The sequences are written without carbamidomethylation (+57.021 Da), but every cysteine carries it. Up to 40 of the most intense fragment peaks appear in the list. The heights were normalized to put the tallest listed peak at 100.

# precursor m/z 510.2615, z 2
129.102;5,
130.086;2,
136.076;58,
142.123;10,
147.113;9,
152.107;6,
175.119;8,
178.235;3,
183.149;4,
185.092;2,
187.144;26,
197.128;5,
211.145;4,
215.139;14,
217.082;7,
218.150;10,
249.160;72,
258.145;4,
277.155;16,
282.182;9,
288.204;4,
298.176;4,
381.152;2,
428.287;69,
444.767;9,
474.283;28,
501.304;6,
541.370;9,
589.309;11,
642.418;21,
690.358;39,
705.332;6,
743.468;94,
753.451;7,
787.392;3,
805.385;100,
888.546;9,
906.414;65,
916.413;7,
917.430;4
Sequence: LTDTDWLR
Match confidence: confident
Other possibilities: none found
Calculated mass: 1018.5084 Da | Matched intensity: 31% | Cleavages seen: 6 of 7 | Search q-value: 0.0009 | Protein match: Nuclear pore complex protein Nup98-Nup96 (LOC113508908, A0A7E5X573) | Protein positions: 1470-1477 | Organism: Trichoplusia ni | Measured neutral mass: 1018.508 Da | Stretches of unproven order: L1-T2
Ions assigned: 175.119 y_1, 187.144 a_2, 197.128 b_2-H2O, 215.139 b_2, 288.204 y_2, 474.283 y_3, 589.309 y_4, 690.358 y_5, 805.385 y_6

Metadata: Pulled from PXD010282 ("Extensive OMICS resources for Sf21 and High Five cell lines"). Species listed for the study: Spodoptera frugiperda and Trichoplusia ni. Experimental condition: strain: High Five; material: cells; extract: tryptic peptides, high pH reversed-phase prefractionated; method: MaxQuant Andromeda peak list, HCD FTMS. Digestion: trypsin. Multiply charged fragments may be listed at their singly charged m/z, since the data were charge-deconvoluted.